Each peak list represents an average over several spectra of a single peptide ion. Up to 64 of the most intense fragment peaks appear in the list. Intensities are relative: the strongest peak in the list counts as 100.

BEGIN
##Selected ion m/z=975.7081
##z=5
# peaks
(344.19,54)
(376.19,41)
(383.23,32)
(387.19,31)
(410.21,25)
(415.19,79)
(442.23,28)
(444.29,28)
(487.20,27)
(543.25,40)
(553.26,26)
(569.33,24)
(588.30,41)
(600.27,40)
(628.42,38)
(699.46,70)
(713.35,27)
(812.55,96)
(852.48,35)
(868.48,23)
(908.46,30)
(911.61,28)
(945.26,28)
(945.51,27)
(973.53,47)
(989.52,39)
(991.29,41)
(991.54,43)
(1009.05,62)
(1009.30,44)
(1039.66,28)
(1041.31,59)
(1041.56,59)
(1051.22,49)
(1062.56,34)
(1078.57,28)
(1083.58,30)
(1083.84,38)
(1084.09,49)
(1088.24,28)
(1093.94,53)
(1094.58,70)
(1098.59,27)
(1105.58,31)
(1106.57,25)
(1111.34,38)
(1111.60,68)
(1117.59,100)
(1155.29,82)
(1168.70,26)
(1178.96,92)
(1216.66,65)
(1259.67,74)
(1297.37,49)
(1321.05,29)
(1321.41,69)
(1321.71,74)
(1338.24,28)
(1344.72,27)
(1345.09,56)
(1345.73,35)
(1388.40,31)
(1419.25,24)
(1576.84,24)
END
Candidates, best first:
* ADVEQGLEAALELALAQWQYHEELWVRGN[+0.9840]DAAKEQVLAAIGLVR (90%)
Molecular formula: C218H341N59O68
Intensity explained: 31%
Residues the ladder does not order: A1-E4, A10-Q17, Q19-Y20, H21-L24, W25-K33, A39-I40, G41-R44
Peaks accounted for:
| m/z | ion |
|---|---|
| 812.55 | y8 |
| 415.19 | b4 |
| 1321.71 | b13-H2O |
| 699.46 | y7 |
| 1321.41 | y35+++ |
| 1345.09 | y36+++ |
| 1084.09 | y20++ |
| 543.25 | b5 |
| 600.27 | b6 |
| 989.52 | y26+++ |
| 628.42 | y6 |
| 387.19 | a4 |
| 911.61 | y9 |
| 1338.24 | y24++ |
| 1039.66 | y10 |
| 444.29 | y4 |
| 713.35 | b7 |
| 1168.70 | y11 |
| 1576.84 | y27++ |

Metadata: Sampled organism(s): Escherichia coli. Acquired with HCD fragmentation.